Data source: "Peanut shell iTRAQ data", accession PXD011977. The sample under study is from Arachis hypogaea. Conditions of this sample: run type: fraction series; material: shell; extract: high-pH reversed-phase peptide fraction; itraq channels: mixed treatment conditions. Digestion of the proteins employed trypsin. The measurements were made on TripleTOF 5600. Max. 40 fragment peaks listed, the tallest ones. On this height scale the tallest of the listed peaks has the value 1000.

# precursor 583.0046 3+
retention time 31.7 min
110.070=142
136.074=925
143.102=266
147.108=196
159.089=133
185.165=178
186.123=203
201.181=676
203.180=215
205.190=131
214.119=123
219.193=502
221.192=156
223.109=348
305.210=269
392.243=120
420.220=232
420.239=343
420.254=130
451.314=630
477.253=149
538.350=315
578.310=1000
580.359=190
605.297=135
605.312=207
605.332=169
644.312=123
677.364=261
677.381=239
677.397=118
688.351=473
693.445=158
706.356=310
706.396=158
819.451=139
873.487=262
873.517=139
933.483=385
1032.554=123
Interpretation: (itraq8)-SADVLTYLEK(itraq8) - very strong
Mods: an iTRAQ 8-plex tag on the N-terminus and an iTRAQ 8-plex tag on K10
Chemical formula: C65[13C]14H131N17[15N]2O24
Bond coverage: 6 of 9
Precursor neutral mass: 1745.992 Da
Residues whose order the peaks leave open: A2-D3, L5-Y7
Ion assignments:
mz,ion
451.314,y1+
580.359,y2+
693.445,y3+
392.243,b1+
578.310,b3+
677.381,b4+
420.239,y4-NH3++
873.487,b6-H2O+
136.074,imm(Y)
305.210,tag ion